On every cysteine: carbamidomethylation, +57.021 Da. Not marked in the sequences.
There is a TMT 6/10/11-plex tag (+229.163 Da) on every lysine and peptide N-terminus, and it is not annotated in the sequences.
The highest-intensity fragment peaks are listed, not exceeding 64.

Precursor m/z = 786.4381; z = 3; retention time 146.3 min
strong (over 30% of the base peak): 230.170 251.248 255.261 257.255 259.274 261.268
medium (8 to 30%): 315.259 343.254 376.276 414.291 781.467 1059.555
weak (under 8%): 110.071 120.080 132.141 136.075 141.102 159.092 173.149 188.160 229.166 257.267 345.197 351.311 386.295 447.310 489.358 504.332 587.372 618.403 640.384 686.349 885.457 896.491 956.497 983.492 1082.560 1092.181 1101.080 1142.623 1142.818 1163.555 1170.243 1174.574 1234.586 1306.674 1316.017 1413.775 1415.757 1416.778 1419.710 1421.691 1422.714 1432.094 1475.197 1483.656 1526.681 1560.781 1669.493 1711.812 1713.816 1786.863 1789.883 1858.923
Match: IAPEWKDYDYEIK
Conf.: 0.99
Calculated monoisotopic mass: 2356.2923 Da
Intensity explained: 28%
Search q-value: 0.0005
Organism: Mytilus galloprovincialis
Neutral mass: 2356.292 Da
Identified fragments:
376.276 → y1
489.358 → y2
618.403 → y3
781.467 → y4
896.491 → y5
1059.555 → y6
1174.574 → y7
343.254 → b1
414.291 → b2
640.384 → b4
315.259 → a1
386.295 → a2
136.075 → immonium Y
159.092 → immonium W
230.170 → whole tag

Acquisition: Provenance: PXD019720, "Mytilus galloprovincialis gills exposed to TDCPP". The biological source of the sample is Mytilus galloprovincialis. Conditions of this sample: run type: fraction series; material: gills; mixed conditions: control, solvent control (acetone) and TDCPP 10 µg/L at 7 and 28 days; extract: high pH reversed-phase peptide fraction; fraction: fraction 5. Enzyme used for proteolysis: trypsin. The instrument in this experiment was LTQ Orbitrap Elite.